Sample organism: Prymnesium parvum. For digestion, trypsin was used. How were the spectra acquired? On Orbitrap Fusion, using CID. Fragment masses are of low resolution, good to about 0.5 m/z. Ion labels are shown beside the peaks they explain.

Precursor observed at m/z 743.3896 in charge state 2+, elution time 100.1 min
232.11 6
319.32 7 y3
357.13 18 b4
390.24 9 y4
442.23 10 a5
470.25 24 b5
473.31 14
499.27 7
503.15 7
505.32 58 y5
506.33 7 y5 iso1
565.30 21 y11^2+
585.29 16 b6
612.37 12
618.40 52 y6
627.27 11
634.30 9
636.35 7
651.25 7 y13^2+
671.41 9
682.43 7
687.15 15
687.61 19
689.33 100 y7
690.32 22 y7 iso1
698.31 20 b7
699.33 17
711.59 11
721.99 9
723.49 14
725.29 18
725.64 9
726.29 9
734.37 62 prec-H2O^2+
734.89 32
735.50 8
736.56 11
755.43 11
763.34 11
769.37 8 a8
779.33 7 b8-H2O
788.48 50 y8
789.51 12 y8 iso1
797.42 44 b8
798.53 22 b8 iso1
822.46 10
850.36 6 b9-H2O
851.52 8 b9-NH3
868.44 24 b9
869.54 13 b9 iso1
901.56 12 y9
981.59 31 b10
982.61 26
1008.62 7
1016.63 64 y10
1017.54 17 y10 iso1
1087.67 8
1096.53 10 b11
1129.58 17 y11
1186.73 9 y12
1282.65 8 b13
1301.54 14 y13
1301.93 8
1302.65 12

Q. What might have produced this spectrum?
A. AIDGIDLVALDADGK [firm]